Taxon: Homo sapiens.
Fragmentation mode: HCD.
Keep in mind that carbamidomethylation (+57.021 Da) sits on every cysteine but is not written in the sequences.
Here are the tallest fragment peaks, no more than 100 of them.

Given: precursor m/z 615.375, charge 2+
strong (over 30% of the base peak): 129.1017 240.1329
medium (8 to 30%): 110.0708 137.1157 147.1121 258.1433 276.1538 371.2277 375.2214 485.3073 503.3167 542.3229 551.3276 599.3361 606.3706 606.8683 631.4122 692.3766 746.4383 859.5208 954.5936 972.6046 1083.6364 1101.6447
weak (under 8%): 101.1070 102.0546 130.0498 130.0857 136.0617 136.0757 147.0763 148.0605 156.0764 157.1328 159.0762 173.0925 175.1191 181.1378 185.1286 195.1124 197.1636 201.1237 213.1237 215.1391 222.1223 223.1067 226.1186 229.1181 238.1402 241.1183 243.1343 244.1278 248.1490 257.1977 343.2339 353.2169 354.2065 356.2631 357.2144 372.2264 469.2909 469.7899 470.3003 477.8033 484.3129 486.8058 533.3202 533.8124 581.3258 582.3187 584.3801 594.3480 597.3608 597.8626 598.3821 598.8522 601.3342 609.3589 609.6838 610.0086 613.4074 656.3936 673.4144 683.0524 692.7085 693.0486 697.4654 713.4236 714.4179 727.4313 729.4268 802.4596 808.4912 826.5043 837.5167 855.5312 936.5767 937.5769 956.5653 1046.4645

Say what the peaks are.
147.1121  y1+
276.1538  y2+
375.2214  y3+
503.3167  y4+
631.4122  y5+
746.4383  y6+
859.5208  y7+
972.6046  y8+
486.8058  y8++
1101.6447  y9+
551.3276  y9++
258.1433  b2+
371.2277  b3+
484.3129  b4+
599.3361  b5+
727.4313  b6+
855.5312  b7+
954.5936  b8+
477.8033  b8++
1083.6364  b9+
542.3229  b9++
129.1017  y1-H2O+
130.0857  y1-NH3+
357.2144  y3-H2O+
485.3073  y4-H2O+
240.1329  b2-H2O+
241.1183  b2-NH3+
353.2169  b3-H2O+
581.3258  b5-H2O+
837.5167  b7-H2O+
936.5767  b8-H2O+
469.2909  b8-NH3++
533.3202  b9-H2O++
533.8124  b9-NH3++
101.1070  a1+
343.2339  a3+
606.3706  p-H2O++
201.1237  internal LD-CO
215.1391  internal EI-CO
229.1181  internal LD
243.1343  internal EI
244.1278  internal DK
257.1977  internal KK
356.2631  internal KKV
102.0546  Imm-E
606.8683  p-H2O++ iso1
937.5769  b8-H2O+ iso1

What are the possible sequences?
KEILDKKVEK
Estimated probability: 99%

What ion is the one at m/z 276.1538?
The peak at m/z 276.1538 is the ion y2+, which here means the last 2 residues (EK), charge 1+.

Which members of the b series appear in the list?
b2, b3, b4, b5, b6, b7, b8 and b9.